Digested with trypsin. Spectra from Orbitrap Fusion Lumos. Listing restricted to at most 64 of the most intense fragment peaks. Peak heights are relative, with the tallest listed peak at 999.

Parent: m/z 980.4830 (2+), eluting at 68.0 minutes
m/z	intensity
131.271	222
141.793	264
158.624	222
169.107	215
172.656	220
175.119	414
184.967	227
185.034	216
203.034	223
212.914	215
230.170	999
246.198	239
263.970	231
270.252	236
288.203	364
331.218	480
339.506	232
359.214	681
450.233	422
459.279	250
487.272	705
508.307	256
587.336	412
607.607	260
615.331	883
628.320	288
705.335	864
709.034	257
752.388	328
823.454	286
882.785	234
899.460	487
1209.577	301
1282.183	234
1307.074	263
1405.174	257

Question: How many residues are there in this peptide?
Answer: Its length is 13 residues.

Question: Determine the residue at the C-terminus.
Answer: Arginine, R.

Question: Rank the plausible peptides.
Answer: [TMT6plex]-EQQHFLQDC[Carbamidomethyl]QELR, confident

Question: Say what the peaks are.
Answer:
ion	m/z
y1	175.119
intact tag	230.170
y2	288.203
a1	331.218
b1	359.214
a2	459.279
b2	487.272
a3	587.336
b3	615.331
b8^2	628.320
y5	705.335
b4	752.388
b5	899.460

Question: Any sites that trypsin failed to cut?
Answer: No.